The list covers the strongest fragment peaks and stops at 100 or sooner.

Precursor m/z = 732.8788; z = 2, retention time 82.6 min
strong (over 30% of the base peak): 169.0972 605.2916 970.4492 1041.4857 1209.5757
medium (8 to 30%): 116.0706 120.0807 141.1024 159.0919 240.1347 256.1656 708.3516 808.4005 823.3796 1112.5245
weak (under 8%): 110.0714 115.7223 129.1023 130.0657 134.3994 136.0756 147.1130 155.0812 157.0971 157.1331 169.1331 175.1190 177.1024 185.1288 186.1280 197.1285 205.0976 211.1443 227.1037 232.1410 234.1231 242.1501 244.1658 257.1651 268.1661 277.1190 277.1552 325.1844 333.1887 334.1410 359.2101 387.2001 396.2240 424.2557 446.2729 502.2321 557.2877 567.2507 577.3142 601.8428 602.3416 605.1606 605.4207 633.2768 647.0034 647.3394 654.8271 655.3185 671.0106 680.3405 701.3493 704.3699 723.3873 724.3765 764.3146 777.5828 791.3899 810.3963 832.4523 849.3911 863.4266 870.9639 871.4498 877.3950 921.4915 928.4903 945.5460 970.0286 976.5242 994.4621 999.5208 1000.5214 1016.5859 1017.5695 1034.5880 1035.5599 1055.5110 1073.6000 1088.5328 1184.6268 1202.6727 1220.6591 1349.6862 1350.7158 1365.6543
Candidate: VGVPAAFDMMLTGR 90%
Chemical formula: C64H105N17O18S2
Monoisotopic mass: 1463.7265 Da
Source protein: Trifunctional enzyme subunit alpha, mitochondrial (Hadha, Q8BMS1)
Residues: 192-205
Observed mass: 1463.743 Da
Order not fixed by the main ion series: none
Ions assigned: immonium F at 120.0807 | a2+ at 129.1023 | internal PA-CO at 141.1024 | b2+ at 157.0971 | internal PA at 169.0972 | internal VP-CO at 169.1331 | y1+ at 175.1190 | internal VP at 197.1285 | y2+ at 232.1410 | internal PAA at 240.1347 | b3+ at 256.1656 | internal VPA at 268.1661 | internal GVPA at 325.1844 | y3+ at 333.1887 | internal AFD at 334.1410 | internal PAAF at 387.2001 | b5+ at 424.2557 | y4+ at 446.2729 | internal PAAFD at 502.2321 | y5+ at 577.3142 | y11++ at 605.2916 | y12++ at 654.8271 | y6+ at 708.3516 | y7+ at 823.3796 | y8+ at 970.4492 | y9+ at 1041.4857 | y10+ at 1112.5245 | y11+ at 1209.5757 | y13+ at 1365.6543

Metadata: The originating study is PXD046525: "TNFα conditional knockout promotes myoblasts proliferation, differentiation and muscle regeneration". The sample comes from Mus musculus. Nuclear/cytoplasmic protein kit extraction, sonication, acetone precipitation, trypsin digestion, DTT/IAA; nanoLC (EASY-nLC 1200, 25 cm C18, 90 min gradient) on Orbitrap Exploris 480 with FAIMS (-45/-65 V), DDA top-25 HCD. Enzymatic digestion was performed using trypsin. MS2 spectra: HCD, acquired on Orbitrap Exploris 480.